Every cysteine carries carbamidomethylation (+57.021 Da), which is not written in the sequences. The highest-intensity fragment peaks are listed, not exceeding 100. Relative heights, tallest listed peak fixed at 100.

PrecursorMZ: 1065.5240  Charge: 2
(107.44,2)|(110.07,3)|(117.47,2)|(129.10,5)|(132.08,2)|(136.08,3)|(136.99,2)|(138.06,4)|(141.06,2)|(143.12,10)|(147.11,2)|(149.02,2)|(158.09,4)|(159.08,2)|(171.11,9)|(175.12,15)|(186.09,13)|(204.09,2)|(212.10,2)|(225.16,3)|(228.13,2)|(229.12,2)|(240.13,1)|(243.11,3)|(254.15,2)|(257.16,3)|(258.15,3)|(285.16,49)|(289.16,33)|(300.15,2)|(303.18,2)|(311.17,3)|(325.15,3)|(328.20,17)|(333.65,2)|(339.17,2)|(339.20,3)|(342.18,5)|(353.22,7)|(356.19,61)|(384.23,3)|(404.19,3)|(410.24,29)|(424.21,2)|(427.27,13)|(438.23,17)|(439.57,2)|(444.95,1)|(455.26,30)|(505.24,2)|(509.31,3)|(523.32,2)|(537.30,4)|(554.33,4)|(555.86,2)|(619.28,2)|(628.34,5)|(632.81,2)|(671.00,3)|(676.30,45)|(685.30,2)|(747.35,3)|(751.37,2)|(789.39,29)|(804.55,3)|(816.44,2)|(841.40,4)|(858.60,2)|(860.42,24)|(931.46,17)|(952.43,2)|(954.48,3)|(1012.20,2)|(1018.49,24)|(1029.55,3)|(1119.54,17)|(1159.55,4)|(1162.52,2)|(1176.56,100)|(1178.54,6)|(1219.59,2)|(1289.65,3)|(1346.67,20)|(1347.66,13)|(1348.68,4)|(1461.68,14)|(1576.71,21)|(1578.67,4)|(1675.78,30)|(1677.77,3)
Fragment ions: 143.12 is a2, 158.09 is y1-NH3, 171.11 is b2, 175.12 is y1, 186.09 is internal NA, 228.13 is internal LN, 257.16 is a3, 285.16 is b3, 289.16 is y2, 328.20 is a4, 339.17 is b4-NH3, 356.19 is b4, 384.23 is internal NAVV, 404.19 is y3, 427.27 is a5, 438.23 is b5-NH3, 455.26 is b5, 505.24 is y4, 537.30 is b6-NH3, 554.33 is b6, 619.28 is y5, 676.30 is y6, 789.39 is y7, 841.40 is b9, 860.42 is y8, 931.46 is y9, 954.48 is b10, 1018.49 is y10, 1119.54 is y11, 1159.55 is y12-NH3, 1176.56 is y12, 1289.65 is y13, 1346.67 is y14, 1461.68 is y15, 1576.71 is y16, 1675.78 is y17
Putative peptide: GLNAVVDDGIGTSAALGNTDNR (0.99)
Modifications: none
Theoretical neutral mass: 2129.0349 Da
Bonds covered: 20 of 21
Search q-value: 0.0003
Residues whose order the peaks leave open: G1-L2

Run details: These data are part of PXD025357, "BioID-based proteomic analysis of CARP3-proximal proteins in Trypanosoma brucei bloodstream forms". The sample was sourced from Trypanosoma brucei. Conditions of this sample: material: cells; time: bloodstream form. The proteins were cleaved with trypsin. Instrument for these spectra: Q Exactive. Fragment m/z values are singly charged equivalents where a charge could be assigned, and as recorded otherwise.